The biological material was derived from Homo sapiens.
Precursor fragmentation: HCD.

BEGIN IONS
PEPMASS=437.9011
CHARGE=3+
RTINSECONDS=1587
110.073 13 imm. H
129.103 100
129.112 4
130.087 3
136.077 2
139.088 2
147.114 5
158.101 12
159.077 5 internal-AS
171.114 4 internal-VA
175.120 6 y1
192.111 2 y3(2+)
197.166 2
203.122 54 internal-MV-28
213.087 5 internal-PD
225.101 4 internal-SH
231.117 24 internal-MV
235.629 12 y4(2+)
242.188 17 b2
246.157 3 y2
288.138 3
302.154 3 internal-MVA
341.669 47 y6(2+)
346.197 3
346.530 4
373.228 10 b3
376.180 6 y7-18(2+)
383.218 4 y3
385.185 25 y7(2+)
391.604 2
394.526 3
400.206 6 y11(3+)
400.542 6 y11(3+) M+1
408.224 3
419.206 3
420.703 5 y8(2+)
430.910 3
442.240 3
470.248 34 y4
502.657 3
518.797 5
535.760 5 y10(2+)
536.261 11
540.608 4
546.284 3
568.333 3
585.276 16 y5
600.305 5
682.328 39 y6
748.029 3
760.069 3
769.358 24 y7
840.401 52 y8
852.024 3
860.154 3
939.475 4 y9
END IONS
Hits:
* LKMVASPDSHAR - almost certain
Modified residues: none
Molecular formula: C55H94N18O17S
Mass error: +3.8 ppm
Matched intensity: 68%
Protein: Alpha-sarcoglycan (SGCA, Q16586)
Protein's organism: Homo sapiens
Neutral mass: 1310.681 Da
Order taken from the database: none